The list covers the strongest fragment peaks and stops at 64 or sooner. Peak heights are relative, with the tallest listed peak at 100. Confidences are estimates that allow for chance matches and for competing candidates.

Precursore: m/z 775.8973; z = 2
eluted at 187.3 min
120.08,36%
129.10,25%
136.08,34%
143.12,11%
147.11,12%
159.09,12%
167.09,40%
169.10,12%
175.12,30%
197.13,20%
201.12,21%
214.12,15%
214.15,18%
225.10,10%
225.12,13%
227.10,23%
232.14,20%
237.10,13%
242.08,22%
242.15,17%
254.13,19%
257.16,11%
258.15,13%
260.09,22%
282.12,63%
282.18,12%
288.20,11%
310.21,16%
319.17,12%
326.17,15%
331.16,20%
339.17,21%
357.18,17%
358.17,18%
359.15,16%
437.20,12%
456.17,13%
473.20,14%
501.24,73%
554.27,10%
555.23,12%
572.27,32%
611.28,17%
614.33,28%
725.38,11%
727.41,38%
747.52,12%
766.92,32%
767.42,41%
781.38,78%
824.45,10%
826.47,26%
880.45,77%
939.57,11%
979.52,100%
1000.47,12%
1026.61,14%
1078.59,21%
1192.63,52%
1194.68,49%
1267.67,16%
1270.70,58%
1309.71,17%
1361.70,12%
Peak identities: none made
Suggested sequence: unknown
Precursor neutral mass: 1549.780 Da

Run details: Recorded for this sample: organism: Synechococcus; treatment: cyanophage infection. Protease: trypsin. Setup: Q Exactive, HCD.